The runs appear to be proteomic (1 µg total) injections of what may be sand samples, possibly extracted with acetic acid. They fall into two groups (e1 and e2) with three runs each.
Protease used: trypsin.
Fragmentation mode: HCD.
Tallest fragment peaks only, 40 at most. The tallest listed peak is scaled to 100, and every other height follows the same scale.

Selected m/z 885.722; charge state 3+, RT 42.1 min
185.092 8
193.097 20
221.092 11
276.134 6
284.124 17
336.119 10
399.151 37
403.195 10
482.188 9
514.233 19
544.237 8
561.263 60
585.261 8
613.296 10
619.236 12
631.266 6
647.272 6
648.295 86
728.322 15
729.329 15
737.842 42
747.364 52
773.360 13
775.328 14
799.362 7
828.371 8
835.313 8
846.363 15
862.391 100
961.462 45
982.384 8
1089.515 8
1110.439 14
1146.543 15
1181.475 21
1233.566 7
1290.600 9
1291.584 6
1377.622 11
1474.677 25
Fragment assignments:
m/z 185.09: int. PS
m/z 193.10: a_2
m/z 221.09: b_2
m/z 276.13: int. FQ
m/z 284.12: int. PGE
m/z 336.12: b_3
m/z 399.15: int. DPGE
m/z 544.24: y_5-NH3
m/z 561.26: y_5
m/z 619.24: b_6
m/z 631.27: y_6-NH3
m/z 647.27: int. PGEDTF
m/z 648.30: y_6
m/z 729.33: y_15-NH3++
m/z 737.84: y_15++
m/z 747.36: y_7
m/z 773.36: y_16++
m/z 835.31: b_8
m/z 862.39: y_8
m/z 961.46: y_9
m/z 982.38: b_9
m/z 1089.52: y_10
m/z 1110.44: b_10
m/z 1146.54: y_11
m/z 1181.48: b_11
m/z 1233.57: y_12
m/z 1290.60: y_13
m/z 1377.62: y_14
m/z 1474.68: y_15
Likeliest peptide: GYDPGEDTFQAPSGSGQVDVSPSSDR, probability 0.99
Modifications: none
Molecular formula: C110H163N31O46
Theoretical neutral mass: 2654.1368 Da
Share of listed intensity explained: 85%
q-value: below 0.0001
Stretches of unproven order: G1-Y2, P4-E6, D7-T8, P22-R26